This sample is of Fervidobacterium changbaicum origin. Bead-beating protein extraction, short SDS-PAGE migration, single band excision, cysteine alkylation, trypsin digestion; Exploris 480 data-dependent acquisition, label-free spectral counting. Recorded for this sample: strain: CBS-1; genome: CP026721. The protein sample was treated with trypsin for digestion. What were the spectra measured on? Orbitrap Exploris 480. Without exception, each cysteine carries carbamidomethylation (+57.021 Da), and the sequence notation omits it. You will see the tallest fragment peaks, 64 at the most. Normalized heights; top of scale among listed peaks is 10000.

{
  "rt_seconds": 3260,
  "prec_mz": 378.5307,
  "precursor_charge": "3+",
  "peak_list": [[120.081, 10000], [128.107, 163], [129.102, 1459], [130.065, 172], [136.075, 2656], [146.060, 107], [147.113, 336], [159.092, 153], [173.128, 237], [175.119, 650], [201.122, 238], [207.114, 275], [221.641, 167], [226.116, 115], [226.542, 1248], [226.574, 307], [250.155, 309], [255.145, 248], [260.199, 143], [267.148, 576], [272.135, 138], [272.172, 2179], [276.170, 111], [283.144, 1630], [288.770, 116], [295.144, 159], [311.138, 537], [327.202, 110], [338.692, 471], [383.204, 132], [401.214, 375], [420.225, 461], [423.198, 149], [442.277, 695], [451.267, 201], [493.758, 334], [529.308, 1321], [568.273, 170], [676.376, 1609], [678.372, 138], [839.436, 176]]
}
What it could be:
  FFYFKEPR 0.99
Modified residues: none
Chemical formula: C58H76N12O12
Precursor error: -0.3 ppm
Intensity explained: 78%
Bonds covered: 7 of 7
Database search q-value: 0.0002
From protein: Uncharacterized protein (CBS1_03970, A0ABX5QUN3)
Location: 127-134
Residues whose order the peaks leave open: none
Peak labels: 175.12 (y1), 272.17 (y2), 401.21 (y3), 529.31 (y4), 676.38 (y5), 338.69 (y5^2+), 839.44 (y6), 420.23 (y6^2+), 493.76 (y7^2+), 295.14 (b2), 255.15 (y2-NH3), 383.20 (y3-H2O), 423.20 (b6-NH3^2+), 267.15 (a2), 276.17 (int(FK)), 283.14 (int(FY-CO)), 311.14 (int(FY)), 568.27 (int(YFKE)), 120.08 (F immonium), 136.08 (Y immonium)